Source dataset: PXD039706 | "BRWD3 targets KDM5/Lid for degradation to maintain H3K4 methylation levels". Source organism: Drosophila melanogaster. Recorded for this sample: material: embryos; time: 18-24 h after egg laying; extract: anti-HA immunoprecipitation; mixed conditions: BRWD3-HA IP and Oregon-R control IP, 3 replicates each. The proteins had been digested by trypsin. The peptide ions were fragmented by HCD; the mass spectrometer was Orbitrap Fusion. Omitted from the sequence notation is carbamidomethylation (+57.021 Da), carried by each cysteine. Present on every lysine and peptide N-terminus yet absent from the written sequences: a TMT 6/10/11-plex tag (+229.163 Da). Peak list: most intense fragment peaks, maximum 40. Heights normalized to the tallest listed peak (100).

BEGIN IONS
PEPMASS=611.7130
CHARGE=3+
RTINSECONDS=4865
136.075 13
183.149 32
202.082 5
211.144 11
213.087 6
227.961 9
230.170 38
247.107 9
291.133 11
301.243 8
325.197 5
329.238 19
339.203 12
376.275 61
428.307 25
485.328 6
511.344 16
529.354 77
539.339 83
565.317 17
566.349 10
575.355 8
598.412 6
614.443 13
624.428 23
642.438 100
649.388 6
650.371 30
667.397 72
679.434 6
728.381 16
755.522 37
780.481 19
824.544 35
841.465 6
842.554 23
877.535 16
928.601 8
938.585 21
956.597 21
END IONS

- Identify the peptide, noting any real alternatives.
  VVTIISNPLQYK (confident)

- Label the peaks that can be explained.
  {"136.075": "Y immonium", "183.149": "int(PL-CO)", "202.082": "int(SN)", "211.144": "int(PL)", "230.170": "cleaved tag", "301.243": "a1+", "329.238": "b1+", "339.203": "int(PLQ)", "376.275": "y1+", "428.307": "b2+", "511.344": "b3-H2O+", "529.354": "b3+", "539.339": "y2+", "614.443": "a4+", "624.428": "b4-H2O+", "642.438": "b4+", "649.388": "y3-H2O+", "650.371": "y3-NH3+", "667.397": "y3+", "755.522": "b5+", "780.481": "y4+", "824.544": "b6-H2O+", "842.554": "b6+", "877.535": "y5+", "928.601": "a7+", "938.585": "b7-H2O+", "956.597": "b7+"}